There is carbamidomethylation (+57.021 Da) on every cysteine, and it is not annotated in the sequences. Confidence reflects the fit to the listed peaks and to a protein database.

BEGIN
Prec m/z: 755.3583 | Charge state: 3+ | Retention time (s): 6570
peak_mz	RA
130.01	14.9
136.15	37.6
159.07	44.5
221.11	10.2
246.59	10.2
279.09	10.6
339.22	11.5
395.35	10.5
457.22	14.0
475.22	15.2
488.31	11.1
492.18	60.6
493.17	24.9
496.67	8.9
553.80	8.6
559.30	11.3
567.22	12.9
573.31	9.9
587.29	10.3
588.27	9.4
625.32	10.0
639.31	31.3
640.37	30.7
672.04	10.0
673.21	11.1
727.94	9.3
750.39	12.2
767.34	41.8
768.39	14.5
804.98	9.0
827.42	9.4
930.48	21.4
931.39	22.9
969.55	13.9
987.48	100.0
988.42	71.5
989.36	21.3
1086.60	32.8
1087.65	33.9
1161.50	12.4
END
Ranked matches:
* VGSIMVSCGTWVGYQFPGYR | 90%
Molecular formula: C103H150N26O28S2 | Precursor error: -1.0 ppm | Intensity explained: 69% | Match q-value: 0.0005 | Taxon: Danio rerio | Order taken from the database: V1-M5, S7-T10, G18-R20
Peak labels: y3 +GYR = 395.35; y4 +P = 492.18; y4^2 = 246.59; y5 +F = 639.31; y6 +Q = 767.34; y7 +Y = 930.48; y8 +G = 987.48; y9 +V = 1086.60; b5 = 488.31; b6 +V = 587.29; b10^2 = 496.67; y4-NH3 = 475.22; y6-NH3 = 750.39; y8-H2O = 969.55; b4-H2O = 339.22; a6 = 559.30; immonium Y = 136.15; immonium W = 159.07; y4 M+1 = 493.17; y6 M+1 = 768.39; y8 M+1 = 988.42

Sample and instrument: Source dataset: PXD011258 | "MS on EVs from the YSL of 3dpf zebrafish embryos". Species of origin: Danio rerio. Recorded for this sample: material: extracellular vesicles. The protease used was trypsin. Peptides were fragmented with HCD and the spectra were recorded on LTQ Orbitrap. Fragment tolerance: 0.5 m/z.